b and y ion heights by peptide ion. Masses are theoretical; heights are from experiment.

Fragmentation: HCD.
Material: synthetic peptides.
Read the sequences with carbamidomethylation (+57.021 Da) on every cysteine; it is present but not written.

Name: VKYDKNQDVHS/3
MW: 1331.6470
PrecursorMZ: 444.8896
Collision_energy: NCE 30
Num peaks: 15
106.050 6 y1
228.171 14 b2
243.109 45 y2
342.177 29 y3
414.204 25 y7^2
457.204 14 y4
471.717 27 y8^2
496.246 11 b8^2
553.249 100 y9^2
585.263 5 y5
617.297 46 y10^2
699.306 18 y6
827.401 7 y7
942.428 8 y8
991.484 7 b8

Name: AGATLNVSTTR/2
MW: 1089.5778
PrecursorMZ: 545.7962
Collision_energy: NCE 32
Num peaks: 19
129.066 11 b2
175.119 6 y1
200.103 14 b3
276.167 5 y2
301.151 15 b4
377.214 10 y3
395.725 2 y7^2
414.235 3 b5
446.248 3 y8^2
464.246 58 y4
510.278 3 y10^2
528.278 5 b6
563.315 34 y5
627.346 3 b7
677.358 100 y6
790.442 47 y7
891.489 23 y8
962.527 4 y9
1019.548 2 y10

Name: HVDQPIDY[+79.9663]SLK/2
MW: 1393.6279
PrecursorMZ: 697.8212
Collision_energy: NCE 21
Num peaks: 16
147.113 18 y1
237.135 72 b2
352.162 48 b3
480.220 33 b4
568.226 6 b9^2
590.259 31 y4
629.292 14 y10^2
690.357 8 b6
705.286 10 y5
805.384 28 b7
915.422 45 y7
1043.481 14 y8
1135.446 10 b9
1158.508 100 y9
1248.530 13 b10
1257.576 17 y10

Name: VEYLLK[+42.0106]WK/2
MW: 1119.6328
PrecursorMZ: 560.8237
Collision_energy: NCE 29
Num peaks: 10
147.113 7 y1
229.118 65 b2
333.192 18 y2
392.182 19 b3
446.768 3 y6^2
503.298 27 y3
616.382 46 y4
729.466 30 y5
892.529 100 y6
1021.572 22 y7

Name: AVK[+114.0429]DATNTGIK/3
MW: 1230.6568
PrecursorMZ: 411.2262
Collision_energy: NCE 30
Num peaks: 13
147.113 100 y1
159.113 9 y3^2
171.113 52 b2
260.197 25 y2
317.218 48 y3
418.266 60 y4
528.278 11 b4
531.283 29 y9^2
532.309 60 y5
599.315 20 b5
633.357 46 y6
704.394 27 y7
819.421 30 y8

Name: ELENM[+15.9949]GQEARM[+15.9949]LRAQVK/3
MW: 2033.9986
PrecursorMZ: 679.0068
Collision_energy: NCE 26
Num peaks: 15
147.113 10 y1
243.134 27 b2
246.181 1 y2
372.177 8 b3
509.303 2 y8^2
544.821 11 y9^2
609.343 9 y10^2
633.255 4 b5
701.883 44 y12^2
775.401 20 y13^2
832.422 67 y14^2
895.420 2 b15^2
896.943 100 y15^2
944.954 13 b16^2
953.485 2 y16^2

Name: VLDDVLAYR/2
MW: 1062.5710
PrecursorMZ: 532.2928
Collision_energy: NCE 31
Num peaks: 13
175.119 6 y1
213.160 24 b2
328.187 5 b3
338.182 4 y2
409.219 14 y3
443.214 9 b4
482.759 1 y8^2
522.303 26 y4
542.282 2 b5
621.372 15 y5
736.399 19 y6
851.426 100 y7
964.510 19 y8

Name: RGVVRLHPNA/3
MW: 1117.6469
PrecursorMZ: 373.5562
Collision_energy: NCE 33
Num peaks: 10
204.098 7 y2
284.688 18 b5^2
301.151 10 y3
313.198 2 b3
341.230 7 b6^2
409.759 100 b7^2
412.267 3 b4
458.285 2 b8^2
515.307 5 b9^2
681.452 5 b6

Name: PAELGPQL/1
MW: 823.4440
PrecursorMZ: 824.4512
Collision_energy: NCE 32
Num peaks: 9
169.097 21 b2
260.160 12 y2
298.140 82 b3
357.213 100 y3
411.224 24 b4
414.235 48 y4
468.245 20 b5
527.319 25 y5
693.357 14 b7

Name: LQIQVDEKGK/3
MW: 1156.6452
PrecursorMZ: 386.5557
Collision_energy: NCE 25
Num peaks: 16
147.113 2 y1
204.134 12 y2
231.140 12 y4^2
242.150 100 b2
288.653 5 y5^2
332.229 12 y3
338.187 5 y6^2
355.234 8 b3
402.217 18 y7^2
458.759 56 y8^2
461.272 16 y4
483.293 5 b4
522.788 11 y9^2
576.299 28 y5
675.367 41 y6
803.426 13 y7

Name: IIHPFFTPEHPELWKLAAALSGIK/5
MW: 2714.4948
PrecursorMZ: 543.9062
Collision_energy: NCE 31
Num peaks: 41
147.113 34 y1
227.175 14 b2
260.197 8 y2
304.681 3 b5^2
317.218 15 y3
364.234 88 b3
404.250 40 y4
422.269 5 y9^2
461.287 5 b4
467.282 12 y13^3
486.316 12 y10^2
499.633 21 y14^3
517.334 22 y5
545.319 16 y15^3
579.356 7 y11^2
588.372 38 y6
608.355 40 b5
620.684 82 y17^3
635.898 10 y12^2
654.367 27 y18^3
659.409 70 y7
686.372 5 b17^3
700.419 8 y13^2
723.364 8 b12^2
730.446 100 y8
748.945 49 y14^2
752.412 4 y20^3
755.424 44 b6
779.906 5 b13^2
784.763 32 y21^3
817.475 18 y15^2
843.530 55 y9
872.946 5 b14^2
881.996 8 y16^2
930.523 41 y17^2
971.625 10 y10
981.046 14 y18^2
1054.581 15 y19^2
1128.115 8 y20^2
1157.704 5 y11
1496.884 7 y14

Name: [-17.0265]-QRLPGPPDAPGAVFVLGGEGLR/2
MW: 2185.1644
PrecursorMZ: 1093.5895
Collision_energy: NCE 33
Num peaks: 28
175.119 20 y1
268.140 15 b2
345.224 19 y3
381.224 12 b3
531.289 3 y5
535.299 4 b5
570.793 3 b12^2
588.310 4 y6
701.394 4 y7
800.462 4 y8
826.444 16 y17^2
844.431 100 b8
903.481 13 y19^2
915.468 8 b9
947.531 4 y9
1046.599 3 y10
1140.580 4 b12
1174.658 5 y12
1239.648 7 b13
1271.711 14 y13
1342.748 69 y14
1386.716 5 b14
1457.775 4 y15
1485.785 5 b15
1554.828 5 y16
1598.869 4 b16
1805.954 4 y19
1841.954 3 b19

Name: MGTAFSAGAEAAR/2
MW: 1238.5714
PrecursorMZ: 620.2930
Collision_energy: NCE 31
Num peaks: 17
175.119 7 y1
189.069 10 b2
246.156 2 y2
290.117 22 b3
317.193 8 y3
361.154 8 b4
440.220 4 y9^2
446.236 5 y4
508.222 3 b5
517.273 12 y5
574.294 56 y6
645.331 53 y7
732.363 100 y8
879.432 70 y9
950.469 22 y10
1051.517 4 y11
1108.538 10 y12

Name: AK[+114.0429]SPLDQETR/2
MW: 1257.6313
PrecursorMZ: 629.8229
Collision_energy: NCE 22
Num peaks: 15
175.119 2 y1
276.167 6 y2
314.182 44 b2
401.214 39 b3
405.209 3 y3
473.235 2 y8^2
533.268 12 y4
594.304 8 y9^2
611.351 4 b5
648.295 8 y5
726.378 6 b6
854.437 2 b7
858.432 80 y7
945.464 100 y8
1084.527 2 b9